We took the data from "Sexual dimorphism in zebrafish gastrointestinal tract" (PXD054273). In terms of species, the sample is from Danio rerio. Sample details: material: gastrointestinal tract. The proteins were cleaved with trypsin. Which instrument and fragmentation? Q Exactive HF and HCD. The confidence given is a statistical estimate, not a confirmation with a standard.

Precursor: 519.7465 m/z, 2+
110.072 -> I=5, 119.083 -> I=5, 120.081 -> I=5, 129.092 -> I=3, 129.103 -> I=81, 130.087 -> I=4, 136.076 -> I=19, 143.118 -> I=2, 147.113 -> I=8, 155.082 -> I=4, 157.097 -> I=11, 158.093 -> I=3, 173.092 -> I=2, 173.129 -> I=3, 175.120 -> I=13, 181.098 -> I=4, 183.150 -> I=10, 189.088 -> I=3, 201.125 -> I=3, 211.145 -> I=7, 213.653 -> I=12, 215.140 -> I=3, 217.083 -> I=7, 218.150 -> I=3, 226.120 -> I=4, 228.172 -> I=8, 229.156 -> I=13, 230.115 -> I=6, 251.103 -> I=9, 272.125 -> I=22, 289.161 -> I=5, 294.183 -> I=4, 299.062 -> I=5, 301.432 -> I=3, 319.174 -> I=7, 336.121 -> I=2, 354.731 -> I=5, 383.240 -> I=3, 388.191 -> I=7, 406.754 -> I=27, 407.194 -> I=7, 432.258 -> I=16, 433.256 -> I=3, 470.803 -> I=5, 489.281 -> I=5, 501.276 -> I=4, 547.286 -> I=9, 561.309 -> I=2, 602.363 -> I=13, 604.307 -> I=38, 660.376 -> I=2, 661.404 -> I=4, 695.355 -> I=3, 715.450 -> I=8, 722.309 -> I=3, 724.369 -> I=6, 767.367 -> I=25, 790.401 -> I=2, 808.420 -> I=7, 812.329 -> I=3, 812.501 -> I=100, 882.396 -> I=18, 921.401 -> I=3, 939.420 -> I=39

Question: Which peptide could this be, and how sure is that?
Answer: VGDYGDISGR [0.99]

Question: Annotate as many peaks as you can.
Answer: 175.12 y1, 319.17 y3, 432.26 y4, 547.29 y5, 604.31 y6, 767.37 y7, 882.40 y8, 939.42 y9, 157.10 b2, 272.13 b3, 158.09 y1-NH3, 921.40 y9-H2O, 129.10 a2, 173.13 IS-CO internal, 201.13 IS internal, 336.12 GDY internal, 136.08 imm. Y

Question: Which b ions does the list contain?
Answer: b2 and b3.